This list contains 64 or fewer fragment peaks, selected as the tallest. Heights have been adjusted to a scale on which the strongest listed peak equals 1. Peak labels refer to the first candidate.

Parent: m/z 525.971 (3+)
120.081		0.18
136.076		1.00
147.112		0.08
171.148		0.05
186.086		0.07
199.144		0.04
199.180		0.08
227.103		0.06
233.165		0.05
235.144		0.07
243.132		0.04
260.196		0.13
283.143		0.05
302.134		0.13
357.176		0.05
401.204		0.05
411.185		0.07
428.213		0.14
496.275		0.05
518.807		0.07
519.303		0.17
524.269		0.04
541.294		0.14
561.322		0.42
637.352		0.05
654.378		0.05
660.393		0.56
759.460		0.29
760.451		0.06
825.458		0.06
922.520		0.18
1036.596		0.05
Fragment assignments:
  136.076 imm Y
  147.112 y1
  171.148 int VV-CO
  186.086 b2
  199.144 int VV
  243.132 int EL
  260.196 y2
  302.134 int VSD
  357.176 int NEL
  401.204 int VVSD
  411.185 b4-NH3
  428.213 b4
  524.269 b5-NH3
  541.294 b5
  561.322 y5
  637.352 b6-NH3
  654.378 b6
  660.393 y6
  759.460 y7
  922.520 y8
Top candidate: ANELLLYVVSDVLK (99%)
PTMs: none
Molecular formula: C73H122N16O22
Calculated mass: 1574.8920 Da
Backbone bonds with an ion: 9 of 13
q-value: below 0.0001
Neutral mass: 1574.891 Da

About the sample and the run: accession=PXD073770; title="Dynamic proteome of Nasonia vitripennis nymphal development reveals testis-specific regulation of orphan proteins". The sample analysed here came from Nasonia vitripennis. Protein digestion was performed with trypsin. Data acquired on Q Exactive HF.